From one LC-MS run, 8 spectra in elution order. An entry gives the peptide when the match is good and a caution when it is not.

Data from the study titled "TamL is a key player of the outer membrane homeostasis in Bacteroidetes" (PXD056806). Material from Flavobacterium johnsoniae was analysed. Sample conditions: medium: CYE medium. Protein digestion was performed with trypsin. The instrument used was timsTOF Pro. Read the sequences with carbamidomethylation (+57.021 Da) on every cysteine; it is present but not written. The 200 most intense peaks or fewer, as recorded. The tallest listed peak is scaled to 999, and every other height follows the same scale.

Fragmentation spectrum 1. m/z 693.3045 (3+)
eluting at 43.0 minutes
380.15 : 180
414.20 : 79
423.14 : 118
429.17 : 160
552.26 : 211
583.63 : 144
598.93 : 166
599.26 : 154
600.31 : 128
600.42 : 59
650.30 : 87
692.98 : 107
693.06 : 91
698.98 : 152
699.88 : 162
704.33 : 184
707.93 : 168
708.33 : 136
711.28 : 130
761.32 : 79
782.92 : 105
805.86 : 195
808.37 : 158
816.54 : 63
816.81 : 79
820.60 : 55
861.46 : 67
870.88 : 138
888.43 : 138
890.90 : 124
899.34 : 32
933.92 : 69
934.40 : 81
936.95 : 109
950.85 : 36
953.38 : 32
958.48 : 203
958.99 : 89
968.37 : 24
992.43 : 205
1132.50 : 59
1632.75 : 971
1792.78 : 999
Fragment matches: 650.30 is y6, 1632.75 is y15, 1792.78 is y16 +C, 761.32 is y7-H2O, 808.37 is y15-NH3++, 711.28 is b7-NH3
Leading candidate: GEVCPANWEAGKEAMSADR (prob. 60%) / other (prob. 40%)

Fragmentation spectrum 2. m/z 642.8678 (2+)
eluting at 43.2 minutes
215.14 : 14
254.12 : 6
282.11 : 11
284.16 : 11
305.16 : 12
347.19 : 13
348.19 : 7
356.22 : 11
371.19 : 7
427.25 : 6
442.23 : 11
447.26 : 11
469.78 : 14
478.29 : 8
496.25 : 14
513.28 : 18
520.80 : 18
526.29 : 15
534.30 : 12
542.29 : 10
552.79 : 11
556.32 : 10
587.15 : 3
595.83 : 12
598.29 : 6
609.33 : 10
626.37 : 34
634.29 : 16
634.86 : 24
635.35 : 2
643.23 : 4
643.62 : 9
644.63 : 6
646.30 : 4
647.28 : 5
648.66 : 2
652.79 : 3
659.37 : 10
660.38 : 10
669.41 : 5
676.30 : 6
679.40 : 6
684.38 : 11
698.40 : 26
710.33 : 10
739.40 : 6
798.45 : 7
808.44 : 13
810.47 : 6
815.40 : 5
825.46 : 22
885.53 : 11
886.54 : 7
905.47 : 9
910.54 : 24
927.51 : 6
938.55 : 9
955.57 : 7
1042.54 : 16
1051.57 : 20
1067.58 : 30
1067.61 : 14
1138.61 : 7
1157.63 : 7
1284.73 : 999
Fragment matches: 347.19 is y3 +EAK, 659.37 is y6 +AQL, 885.53 is y8 +LL, 513.28 is b4, 626.37 is b5 +L, 825.46 is b7 +AQ, 938.55 is b8 +L, 469.78 is b8++, 1067.58 is b9 +E, 534.30 is b9++, 1138.61 is b10 +A, 254.12 is b2-NH3, 496.25 is b4-NH3, 609.33 is b5-NH3, 679.40 is b6-H2O, 808.44 is b7-NH3, 910.54 is a8, 1284.73 is parent, 886.54 is y8 isotope
Leading candidate: NRELLAQLEAK (prob. 90%)
Modifications: none | Precursor error: +1.0 ppm | Protein: Chemotaxis protein MotB (SAMN05444388_10823, A0A1M6PAU9)

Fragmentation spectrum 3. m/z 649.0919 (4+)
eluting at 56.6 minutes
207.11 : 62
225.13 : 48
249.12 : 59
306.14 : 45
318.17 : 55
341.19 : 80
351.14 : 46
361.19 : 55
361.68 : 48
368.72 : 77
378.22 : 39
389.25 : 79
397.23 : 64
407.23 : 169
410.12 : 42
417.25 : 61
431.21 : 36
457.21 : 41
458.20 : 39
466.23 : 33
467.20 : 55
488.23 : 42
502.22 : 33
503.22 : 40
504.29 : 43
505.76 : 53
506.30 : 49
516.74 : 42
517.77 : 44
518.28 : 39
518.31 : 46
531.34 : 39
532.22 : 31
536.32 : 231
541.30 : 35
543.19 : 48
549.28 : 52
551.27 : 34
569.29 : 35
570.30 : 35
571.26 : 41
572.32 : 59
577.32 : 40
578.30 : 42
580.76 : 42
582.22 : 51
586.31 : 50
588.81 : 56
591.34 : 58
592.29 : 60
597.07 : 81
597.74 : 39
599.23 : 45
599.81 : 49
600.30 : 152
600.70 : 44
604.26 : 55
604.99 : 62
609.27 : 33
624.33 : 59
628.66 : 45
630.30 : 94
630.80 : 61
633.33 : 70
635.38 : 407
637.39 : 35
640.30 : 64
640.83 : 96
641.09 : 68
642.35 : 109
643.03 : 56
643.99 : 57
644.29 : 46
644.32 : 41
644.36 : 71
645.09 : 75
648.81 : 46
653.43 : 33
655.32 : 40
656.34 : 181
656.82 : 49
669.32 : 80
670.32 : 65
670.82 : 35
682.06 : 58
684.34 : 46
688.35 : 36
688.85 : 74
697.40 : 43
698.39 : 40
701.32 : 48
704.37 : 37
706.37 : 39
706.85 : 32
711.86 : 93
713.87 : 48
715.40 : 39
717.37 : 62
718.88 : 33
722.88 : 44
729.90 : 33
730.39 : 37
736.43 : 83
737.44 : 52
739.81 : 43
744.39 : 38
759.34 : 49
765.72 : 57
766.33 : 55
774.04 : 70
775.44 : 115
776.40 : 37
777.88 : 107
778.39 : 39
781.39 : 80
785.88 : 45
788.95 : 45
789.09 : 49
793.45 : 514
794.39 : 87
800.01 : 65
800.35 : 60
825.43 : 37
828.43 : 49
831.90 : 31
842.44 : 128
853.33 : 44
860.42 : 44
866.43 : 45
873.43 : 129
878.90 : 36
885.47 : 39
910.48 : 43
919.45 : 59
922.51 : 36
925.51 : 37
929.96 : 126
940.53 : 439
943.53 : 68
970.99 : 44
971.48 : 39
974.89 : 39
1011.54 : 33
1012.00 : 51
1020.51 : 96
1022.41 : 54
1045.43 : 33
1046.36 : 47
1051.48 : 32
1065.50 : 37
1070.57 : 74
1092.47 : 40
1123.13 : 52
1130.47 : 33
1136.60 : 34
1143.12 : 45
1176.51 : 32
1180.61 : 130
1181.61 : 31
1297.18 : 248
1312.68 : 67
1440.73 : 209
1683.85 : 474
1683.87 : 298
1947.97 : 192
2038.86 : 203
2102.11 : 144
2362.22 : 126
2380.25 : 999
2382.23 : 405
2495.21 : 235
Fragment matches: 389.25 is y3 +NKK, 536.32 is y4 +F, 635.38 is y5 +V, 736.43 is y6 +T, 368.72 is y6++, 793.45 is y7 +G, 397.23 is y7++, 940.53 is y8 +F, 642.35 is y11++ +TLE, 1683.85 is y15, 842.44 is y15++, 2380.25 is y21, 669.32 is b6, 910.48 is b8 +LK, 504.29 is b9++ +P, 1136.60 is b10 +E, 706.37 is b13++ +SST, 518.31 is y4-H2O, 775.44 is y7-H2O, 922.51 is y8-H2O, 1440.73 is y13-NH3, 1011.54 is y18-H2O++, 1012.00 is y18-NH3++, 2362.22 is y21-H2O, 970.99 is b18-H2O++, 1020.51 is b19-H2O++, 1297.18 is parent++, 306.14 is int(FGT), 361.19 is int(VFN), 569.29 is int(PDKDL), 670.32 is b6 isotope, 737.44 is y6 isotope, 971.48 is b18-H2O++ isotope
Leading candidate: VNPDKDLKPESSTLEFGTVFNKK (prob. 90%)
Modifications: none | Precursor error: -1.9 ppm | Protein: PKD domain containing protein (Fjoh_1410, A5FK25)

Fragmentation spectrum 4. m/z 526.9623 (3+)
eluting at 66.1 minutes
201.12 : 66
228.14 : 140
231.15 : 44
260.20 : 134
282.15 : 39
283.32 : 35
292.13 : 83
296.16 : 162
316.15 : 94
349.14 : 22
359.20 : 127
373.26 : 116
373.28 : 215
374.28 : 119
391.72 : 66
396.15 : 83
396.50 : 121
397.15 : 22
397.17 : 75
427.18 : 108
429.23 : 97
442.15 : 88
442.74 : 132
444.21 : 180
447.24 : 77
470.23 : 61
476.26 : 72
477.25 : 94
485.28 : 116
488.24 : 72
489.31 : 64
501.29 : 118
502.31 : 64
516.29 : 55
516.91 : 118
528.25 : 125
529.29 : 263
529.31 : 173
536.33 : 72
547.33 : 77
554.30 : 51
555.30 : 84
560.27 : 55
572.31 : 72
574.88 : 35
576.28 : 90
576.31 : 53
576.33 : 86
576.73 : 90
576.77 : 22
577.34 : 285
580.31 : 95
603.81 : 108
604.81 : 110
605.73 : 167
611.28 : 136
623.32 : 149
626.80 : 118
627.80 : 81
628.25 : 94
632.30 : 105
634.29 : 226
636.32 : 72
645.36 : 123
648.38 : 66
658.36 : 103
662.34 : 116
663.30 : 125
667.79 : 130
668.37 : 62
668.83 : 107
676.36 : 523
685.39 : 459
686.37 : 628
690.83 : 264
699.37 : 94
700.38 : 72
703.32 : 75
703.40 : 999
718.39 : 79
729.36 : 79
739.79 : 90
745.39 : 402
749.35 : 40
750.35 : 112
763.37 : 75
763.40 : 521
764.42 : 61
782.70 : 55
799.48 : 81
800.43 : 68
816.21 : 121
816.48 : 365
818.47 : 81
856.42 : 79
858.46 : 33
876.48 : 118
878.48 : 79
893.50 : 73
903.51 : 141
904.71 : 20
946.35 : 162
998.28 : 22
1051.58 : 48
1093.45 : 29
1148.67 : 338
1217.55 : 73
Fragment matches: 260.20 is y2 +IK, 373.28 is y3 +I, 703.40 is y6 +QSD, 816.48 is y7 +L, 903.51 is y8 +S, 529.29 is b5, 676.36 is b6 +F, 763.40 is b7 +S, 876.48 is b8 +L, 603.81 is b11++ +QSD, 685.39 is y6-H2O, 686.37 is y6-NH3, 658.36 is b6-H2O, 745.39 is b7-H2O, 858.46 is b8-H2O, 429.23 is int(SDII)
Leading candidate: TKGLEFSLQSDIIK (prob. 90%)
Modifications: none | Precursor error: -0.9 ppm | Protein: Iron complex outermembrane recepter protein (SAMN05444388_101540, A0A1M5GRV9)

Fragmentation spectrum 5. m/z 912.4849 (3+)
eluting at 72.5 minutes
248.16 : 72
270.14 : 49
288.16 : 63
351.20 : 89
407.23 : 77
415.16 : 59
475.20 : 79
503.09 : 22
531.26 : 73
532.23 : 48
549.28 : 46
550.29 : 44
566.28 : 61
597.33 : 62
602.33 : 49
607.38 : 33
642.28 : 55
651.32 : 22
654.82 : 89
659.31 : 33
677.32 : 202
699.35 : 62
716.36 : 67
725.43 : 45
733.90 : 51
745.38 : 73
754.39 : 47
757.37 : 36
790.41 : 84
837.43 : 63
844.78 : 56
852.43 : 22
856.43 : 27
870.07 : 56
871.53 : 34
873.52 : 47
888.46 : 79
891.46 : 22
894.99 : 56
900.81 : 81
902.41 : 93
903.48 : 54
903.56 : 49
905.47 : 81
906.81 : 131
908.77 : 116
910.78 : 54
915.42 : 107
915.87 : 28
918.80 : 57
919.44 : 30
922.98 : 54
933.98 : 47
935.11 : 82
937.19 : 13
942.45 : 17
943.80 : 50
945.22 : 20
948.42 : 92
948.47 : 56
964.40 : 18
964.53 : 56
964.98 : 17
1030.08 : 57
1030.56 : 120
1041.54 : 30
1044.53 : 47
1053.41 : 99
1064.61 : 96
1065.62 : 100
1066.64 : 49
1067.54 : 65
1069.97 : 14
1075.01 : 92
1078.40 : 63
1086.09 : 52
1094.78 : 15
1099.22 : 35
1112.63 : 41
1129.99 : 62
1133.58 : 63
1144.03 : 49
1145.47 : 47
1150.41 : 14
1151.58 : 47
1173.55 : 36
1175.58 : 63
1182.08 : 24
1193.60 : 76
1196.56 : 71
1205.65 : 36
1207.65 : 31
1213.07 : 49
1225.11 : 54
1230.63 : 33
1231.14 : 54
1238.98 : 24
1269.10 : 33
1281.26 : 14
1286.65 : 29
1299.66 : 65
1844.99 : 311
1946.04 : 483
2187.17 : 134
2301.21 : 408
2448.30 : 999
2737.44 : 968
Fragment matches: 871.53 is y8, 1205.65 is y11 +GNY, 1844.99 is y17, 1946.04 is y18 +T, 1030.08 is y19++ +L, 2187.17 is y20 +Q, 2301.21 is y21 +N, 2448.30 is y22 +F, 288.16 is b3 +TSV, 677.32 is b6 +FNQ, 790.41 is b7 +L, 891.46 is b8 +T, 948.47 is b9 +G, 964.53 is y18-H2O++, 270.14 is b3-H2O, 531.26 is b5-H2O, 532.23 is b5-NH3, 659.31 is b6-H2O, 1044.53 is b10-NH3, 1286.65 is b12-NH3, 906.81 is parent-NH3+++
Leading candidate: TSVFNQLTGLNQQVGNYPGITVEKK (prob. 90%)
Modifications: none | Precursor error: +1.4 ppm

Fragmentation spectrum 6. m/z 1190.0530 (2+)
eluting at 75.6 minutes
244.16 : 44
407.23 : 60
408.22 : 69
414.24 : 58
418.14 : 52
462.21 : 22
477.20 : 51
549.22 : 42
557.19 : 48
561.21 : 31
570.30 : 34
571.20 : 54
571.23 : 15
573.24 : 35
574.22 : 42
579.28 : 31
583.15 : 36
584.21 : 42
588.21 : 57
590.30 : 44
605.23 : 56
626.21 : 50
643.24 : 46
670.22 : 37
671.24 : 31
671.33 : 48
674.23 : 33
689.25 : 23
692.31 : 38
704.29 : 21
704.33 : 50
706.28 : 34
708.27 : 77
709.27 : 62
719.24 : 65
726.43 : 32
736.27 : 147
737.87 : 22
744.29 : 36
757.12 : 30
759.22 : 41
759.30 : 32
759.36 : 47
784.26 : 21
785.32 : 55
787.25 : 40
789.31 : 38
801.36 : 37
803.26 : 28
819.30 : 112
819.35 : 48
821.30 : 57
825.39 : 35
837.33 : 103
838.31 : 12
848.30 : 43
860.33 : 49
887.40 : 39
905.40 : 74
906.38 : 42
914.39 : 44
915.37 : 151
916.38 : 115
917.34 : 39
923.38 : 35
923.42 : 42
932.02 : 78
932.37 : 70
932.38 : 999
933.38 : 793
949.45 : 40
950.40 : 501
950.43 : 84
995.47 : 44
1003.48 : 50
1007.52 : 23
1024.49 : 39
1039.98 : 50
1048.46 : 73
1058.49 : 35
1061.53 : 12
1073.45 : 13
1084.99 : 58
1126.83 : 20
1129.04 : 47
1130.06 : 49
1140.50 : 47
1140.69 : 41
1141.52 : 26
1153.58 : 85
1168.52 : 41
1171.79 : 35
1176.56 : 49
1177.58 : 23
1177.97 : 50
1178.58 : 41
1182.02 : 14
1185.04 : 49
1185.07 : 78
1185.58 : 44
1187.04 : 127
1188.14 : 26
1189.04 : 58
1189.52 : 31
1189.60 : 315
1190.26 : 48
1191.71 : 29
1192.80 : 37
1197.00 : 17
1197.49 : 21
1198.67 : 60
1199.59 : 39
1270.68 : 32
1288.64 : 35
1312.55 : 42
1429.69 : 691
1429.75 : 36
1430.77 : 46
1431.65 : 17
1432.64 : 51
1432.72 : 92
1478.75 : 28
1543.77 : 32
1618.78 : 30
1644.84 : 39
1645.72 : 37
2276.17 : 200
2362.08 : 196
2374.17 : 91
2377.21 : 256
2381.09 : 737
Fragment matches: 244.16 is y2 +PK, 407.23 is y3 +Y, 570.30 is y4 +Y, 671.33 is y5 +T, 1061.53 is y8 +INY, 1176.56 is y9 +D, 1429.69 is y12 +PGV, 736.27 is b6, 837.33 is b7 +T, 950.40 is b8 +I, 1431.65 is b13, 1058.49 is y18-NH3++, 571.20 is b5-H2O, 719.24 is b6-NH3, 819.30 is b7-H2O, 932.38 is b8-H2O, 708.27 is a6, 709.27 is a6 isotope, 933.38 is b8-H2O isotope
Leading candidate: MDNNNFTIPGVDINYTYYPK (prob. 90%)
Modifications: none | Precursor error: +1.1 ppm | Protein: DUF4421 domain-containing protein (SAMN05444388_10692, A0A1M5PXP7)

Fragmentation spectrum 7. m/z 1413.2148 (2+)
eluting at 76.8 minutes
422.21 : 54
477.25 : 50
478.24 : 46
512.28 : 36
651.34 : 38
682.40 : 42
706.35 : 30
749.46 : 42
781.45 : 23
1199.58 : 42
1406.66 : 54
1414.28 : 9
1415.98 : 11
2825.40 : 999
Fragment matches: 477.25 is y4, 512.28 is b5, 682.40 is b7 +GL, 781.45 is b8 +V, 2825.40 is parent
Leading candidate: VLQNGGLVIYPTDTVYGLGCDITNSR (prob. 60%) / other (prob. 40%)

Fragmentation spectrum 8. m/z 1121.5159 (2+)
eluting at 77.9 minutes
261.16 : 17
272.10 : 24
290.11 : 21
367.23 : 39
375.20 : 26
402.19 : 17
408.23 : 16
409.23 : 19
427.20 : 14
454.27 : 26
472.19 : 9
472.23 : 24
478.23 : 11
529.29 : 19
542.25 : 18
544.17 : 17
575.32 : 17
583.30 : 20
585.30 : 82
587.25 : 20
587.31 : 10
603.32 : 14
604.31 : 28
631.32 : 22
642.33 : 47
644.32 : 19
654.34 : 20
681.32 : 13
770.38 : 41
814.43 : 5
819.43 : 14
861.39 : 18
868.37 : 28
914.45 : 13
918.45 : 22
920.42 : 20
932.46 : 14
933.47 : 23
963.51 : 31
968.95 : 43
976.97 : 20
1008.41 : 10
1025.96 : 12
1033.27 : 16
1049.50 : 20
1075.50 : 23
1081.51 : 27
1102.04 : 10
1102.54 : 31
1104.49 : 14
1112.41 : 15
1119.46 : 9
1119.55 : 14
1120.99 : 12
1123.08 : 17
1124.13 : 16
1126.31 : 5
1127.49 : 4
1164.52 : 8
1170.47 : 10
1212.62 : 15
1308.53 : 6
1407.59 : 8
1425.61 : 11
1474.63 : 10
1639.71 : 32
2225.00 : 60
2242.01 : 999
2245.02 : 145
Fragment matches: 261.16 is y2 +NK, 408.23 is y3 +F, 642.33 is y5 +SF, 770.38 is y6 +Q, 1639.71 is y13, 920.42 is y15++ +SI, 976.97 is y16++ +L, 290.11 is b3 +MSA, 603.32 is b6 +LSI, 932.46 is b9 +SQN, 1407.59 is y11-NH3, 868.37 is y14-NH3++, 272.10 is b3-H2O, 472.23 is b5-H2O, 585.30 is b6-H2O, 914.45 is b9-H2O, 1308.53 is b12-NH3, 575.32 is a6, 2242.01 is parent
Leading candidate: MSALSISQNDDYFQSFFNK (prob. 90%)
Modifications: none | Precursor error: +5.5 ppm | Protein: Carbamoyltransferase (Fjoh_3910, A5FCZ2)